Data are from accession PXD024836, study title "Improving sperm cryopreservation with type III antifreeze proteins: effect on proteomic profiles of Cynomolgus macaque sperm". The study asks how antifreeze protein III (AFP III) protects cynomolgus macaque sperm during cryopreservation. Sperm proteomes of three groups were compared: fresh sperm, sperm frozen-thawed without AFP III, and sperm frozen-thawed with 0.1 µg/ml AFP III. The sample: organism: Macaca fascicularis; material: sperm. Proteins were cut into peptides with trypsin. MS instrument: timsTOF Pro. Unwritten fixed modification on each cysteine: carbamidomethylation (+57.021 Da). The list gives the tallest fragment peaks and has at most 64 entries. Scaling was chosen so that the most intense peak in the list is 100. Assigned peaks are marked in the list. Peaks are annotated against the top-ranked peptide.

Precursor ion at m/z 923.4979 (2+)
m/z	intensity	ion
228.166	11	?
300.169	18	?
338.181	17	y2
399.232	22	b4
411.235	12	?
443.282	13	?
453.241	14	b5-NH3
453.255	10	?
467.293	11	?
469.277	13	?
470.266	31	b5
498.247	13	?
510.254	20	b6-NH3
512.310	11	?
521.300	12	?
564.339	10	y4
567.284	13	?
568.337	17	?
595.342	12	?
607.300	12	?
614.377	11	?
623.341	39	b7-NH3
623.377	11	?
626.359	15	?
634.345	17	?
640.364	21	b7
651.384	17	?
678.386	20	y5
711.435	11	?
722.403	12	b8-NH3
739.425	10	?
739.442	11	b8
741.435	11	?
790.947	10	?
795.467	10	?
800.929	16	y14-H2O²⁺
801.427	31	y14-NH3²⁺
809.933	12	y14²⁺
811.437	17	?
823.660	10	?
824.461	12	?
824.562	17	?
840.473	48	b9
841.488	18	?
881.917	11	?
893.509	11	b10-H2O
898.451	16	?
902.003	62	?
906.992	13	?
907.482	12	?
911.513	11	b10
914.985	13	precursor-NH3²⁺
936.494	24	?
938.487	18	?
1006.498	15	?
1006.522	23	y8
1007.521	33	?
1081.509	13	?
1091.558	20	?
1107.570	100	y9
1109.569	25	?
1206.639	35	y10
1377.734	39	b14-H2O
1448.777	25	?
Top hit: GAVK[+43.0058]AGLVTAQENLLYR
Conf.: fair
Runners-up: [+43.0058]-GAVKAGLVTAQENLLYR - speculative
Measured neutral mass: 1844.981 Da